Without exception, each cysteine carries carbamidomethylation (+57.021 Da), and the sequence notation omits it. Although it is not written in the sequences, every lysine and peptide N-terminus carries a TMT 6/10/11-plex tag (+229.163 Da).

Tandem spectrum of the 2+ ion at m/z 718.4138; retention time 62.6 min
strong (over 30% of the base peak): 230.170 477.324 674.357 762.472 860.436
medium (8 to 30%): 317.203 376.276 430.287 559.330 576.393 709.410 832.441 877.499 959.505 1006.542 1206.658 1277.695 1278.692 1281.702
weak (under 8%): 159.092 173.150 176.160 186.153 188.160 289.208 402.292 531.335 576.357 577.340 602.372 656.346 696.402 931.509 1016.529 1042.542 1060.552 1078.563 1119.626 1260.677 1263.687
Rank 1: SLEDWVTK
Probability: 99%
Could also be: none
Elemental formula: C60[13C]8H108N12[15N]2O19; Calculated monoisotopic mass: 1434.8124 Da; Error: +0.4 ppm; Intensity explained: 80%; Backbone bonds with an ion: 7 of 7; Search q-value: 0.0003; Neutral mass: 1434.813 Da
Identified fragments: imm. W = 159.092, intact tag = 230.170, a1 = 289.208, b1 = 317.203, y1 = 376.276, a2 = 402.292, b2 = 430.287, y2 = 477.324, a3 = 531.335, b3 = 559.330, y3 = 576.393, b4-H2O = 656.346, b4 = 674.357, prec-H2O++ = 709.410, y4 = 762.472, a5 = 832.441, b5 = 860.436, y5 = 877.499, a6 = 931.509, b6 = 959.505, y6 = 1006.542, b7-H2O = 1042.542, b7 = 1060.552, y7 = 1119.626

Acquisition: Organism of origin: Mus musculus. Conditions of this sample: run type: fraction series; material: liver; genotype: Hlcs floxed; time: 24 h fasted; tmt mix: eGFP-injected control and iCre-injected Hlcs liver knockout; fraction: 8. Digestion of the proteins employed trypsin. The instrument was Orbitrap Fusion Lumos, and the fragmentation method was HCD.